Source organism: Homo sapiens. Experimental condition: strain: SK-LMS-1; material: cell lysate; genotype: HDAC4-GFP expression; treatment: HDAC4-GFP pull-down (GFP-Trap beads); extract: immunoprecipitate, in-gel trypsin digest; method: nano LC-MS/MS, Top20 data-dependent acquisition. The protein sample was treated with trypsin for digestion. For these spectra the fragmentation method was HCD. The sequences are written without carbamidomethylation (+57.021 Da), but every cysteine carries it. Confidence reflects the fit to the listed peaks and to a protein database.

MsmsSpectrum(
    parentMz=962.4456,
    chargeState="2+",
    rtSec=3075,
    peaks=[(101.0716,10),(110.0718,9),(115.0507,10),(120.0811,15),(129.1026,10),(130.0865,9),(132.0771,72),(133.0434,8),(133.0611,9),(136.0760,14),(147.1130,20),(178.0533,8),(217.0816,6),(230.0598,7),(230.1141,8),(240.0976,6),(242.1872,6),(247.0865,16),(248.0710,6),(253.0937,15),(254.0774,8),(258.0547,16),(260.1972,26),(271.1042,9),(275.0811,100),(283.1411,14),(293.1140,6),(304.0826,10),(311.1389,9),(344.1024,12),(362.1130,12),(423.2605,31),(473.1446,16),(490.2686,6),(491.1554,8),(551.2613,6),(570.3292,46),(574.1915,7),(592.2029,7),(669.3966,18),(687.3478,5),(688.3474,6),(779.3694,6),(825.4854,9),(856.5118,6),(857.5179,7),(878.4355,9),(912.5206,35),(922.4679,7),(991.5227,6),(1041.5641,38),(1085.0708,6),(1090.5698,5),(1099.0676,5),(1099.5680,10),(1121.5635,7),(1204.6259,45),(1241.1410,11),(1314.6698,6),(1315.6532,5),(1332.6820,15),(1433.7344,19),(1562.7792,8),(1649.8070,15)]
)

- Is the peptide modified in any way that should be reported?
  Yes, it is modified: formylation on K10.

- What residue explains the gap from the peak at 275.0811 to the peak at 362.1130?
  That is a gap of 87.0319, so it matches serine (S) (residue mass 87.0320).

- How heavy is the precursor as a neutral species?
  The m/z less the proton mass (1.00728), all multiplied by 2, is 1922.877 Da.

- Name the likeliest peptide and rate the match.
  NCSETQYESK(+27.99)VFYLK - 90%

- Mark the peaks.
  b2+ = 275.0811, y4+ = 570.3292, y9+ = 1204.6259, y8+ = 1041.5641, y7+ = 912.5206, y3+ = 423.2605, y2+ = 260.1972, y1+ = 147.1130, y11+ = 1433.7344, y5+ = 669.3966, b4-H2O+ = 473.1446, b2-NH3+ = 258.0547, a2+ = 247.0865, y10+ = 1332.6820, y13+ = 1649.8070, imm. F = 120.0811, imm. Y = 136.0760, b3+ = 362.1130, b3-H2O+ = 344.1024, imm. Q = 101.0716, y1-H2O+ = 129.1026, FY internal = 311.1389, y6+ = 825.4854, y1-NH3+ = 130.0865, imm. C(cam) = 133.0434, TQ internal = 230.1141, b4+ = 491.1554, y12+ = 1562.7792, b5-H2O+ = 574.1915, CS-H2O internal = 230.0598, b5+ = 592.2029, y10-H2O+ = 1314.6698, YE internal = 293.1140, SK(+27.99)VF internal = 490.2686, SE internal = 217.0816, CS internal = 248.0710, y2-H2O+ = 242.1872, y10-NH3+ = 1315.6532

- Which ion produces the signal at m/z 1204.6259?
  m/z 1204.6259 is due to y9+, that is, the last 9 residues (YESKVFYLK), charge 1+.

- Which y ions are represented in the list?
  y1, y2, y3, y4, y5, y6, y7, y8, y9, y10, y11, y12 and y13.

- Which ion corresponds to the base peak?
  m/z 275.0811 is assigned as b2+, that is, the first 2 residues (NC), charge 1+.